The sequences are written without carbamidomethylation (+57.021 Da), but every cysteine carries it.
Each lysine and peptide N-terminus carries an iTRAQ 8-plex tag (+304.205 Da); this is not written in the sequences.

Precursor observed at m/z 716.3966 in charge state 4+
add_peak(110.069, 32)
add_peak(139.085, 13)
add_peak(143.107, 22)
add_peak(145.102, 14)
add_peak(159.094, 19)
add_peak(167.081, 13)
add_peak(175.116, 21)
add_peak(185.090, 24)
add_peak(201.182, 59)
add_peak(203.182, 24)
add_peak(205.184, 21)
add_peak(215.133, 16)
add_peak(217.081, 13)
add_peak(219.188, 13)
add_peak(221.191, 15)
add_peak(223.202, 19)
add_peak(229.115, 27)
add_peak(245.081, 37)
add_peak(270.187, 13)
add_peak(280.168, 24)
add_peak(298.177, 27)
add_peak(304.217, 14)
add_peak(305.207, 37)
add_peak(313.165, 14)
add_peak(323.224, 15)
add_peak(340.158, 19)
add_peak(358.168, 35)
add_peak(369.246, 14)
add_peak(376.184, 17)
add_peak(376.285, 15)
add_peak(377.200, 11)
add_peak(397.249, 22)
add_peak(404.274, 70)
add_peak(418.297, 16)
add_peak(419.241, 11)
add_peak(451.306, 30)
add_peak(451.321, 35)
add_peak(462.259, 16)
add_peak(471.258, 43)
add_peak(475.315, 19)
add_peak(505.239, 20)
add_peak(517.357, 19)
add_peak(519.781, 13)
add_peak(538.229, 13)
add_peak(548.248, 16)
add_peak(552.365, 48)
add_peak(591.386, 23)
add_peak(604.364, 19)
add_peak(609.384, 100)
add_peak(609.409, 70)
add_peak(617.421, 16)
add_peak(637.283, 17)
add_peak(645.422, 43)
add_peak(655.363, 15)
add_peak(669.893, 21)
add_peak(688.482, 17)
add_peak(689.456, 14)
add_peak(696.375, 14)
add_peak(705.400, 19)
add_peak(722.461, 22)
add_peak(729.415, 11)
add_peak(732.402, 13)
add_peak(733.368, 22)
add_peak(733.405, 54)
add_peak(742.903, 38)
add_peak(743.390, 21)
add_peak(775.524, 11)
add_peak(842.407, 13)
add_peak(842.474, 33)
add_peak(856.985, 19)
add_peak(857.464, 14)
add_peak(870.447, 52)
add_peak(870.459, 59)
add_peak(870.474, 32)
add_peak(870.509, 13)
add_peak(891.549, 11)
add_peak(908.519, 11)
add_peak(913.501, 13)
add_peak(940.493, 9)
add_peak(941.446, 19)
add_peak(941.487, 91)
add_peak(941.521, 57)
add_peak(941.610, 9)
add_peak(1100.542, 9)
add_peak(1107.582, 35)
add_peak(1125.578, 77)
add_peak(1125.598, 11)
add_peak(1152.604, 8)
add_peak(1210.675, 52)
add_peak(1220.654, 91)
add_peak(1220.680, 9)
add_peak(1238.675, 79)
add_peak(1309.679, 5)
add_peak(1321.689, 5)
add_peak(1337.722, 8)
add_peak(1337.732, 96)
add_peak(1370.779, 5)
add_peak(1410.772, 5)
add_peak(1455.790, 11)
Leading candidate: VAEEHAPSIVFIDEIDAIGTK, confident
Elemental formula: C115[13C]14H208N30[15N]2O40 | Monoisotopic mass: 2861.5636 Da | Precursor error: -2.2 ppm | Backbone bonds with an ion: 16 of 20 | From protein: AAA+ ATPase domain-containing protein (PSMC1, A0ABI7X944) | Precursor neutral mass: 2861.557 Da
Identified fragments:
| m/z | ion |
|---|---|
| 451.321 | y1 |
| 552.365 | y2 |
| 609.384 | y3 |
| 722.461 | y4 |
| 908.519 | y6 |
| 404.274 | b1 |
| 475.315 | b2 |
| 604.364 | b3 |
| 733.405 | b4 |
| 870.459 | b5 |
| 941.487 | b6 |
| 471.258 | b6++ |
| 519.781 | b7++ |
| 1125.578 | b8 |
| 1238.675 | b9 |
| 1337.732 | b10 |
| 742.903 | b11++ |
| 591.386 | y3-H2O |
| 1107.582 | b8-H2O |
| 1220.654 | b9-H2O |
| 376.285 | a1 |
| 913.501 | a6 |
| 1210.675 | a9 |
| 167.081 | internal PS-H2O |
| 185.090 | internal PS |
| 298.177 | internal PSI |
| 376.184 | internal FID |
| 110.069 | immonium H |

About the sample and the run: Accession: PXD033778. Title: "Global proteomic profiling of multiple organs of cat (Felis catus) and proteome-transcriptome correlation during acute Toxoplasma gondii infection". Sample: Felis catus. Sample conditions: time: 7 days post-infection. Proteolysis: trypsin. Measured on TripleTOF 5600.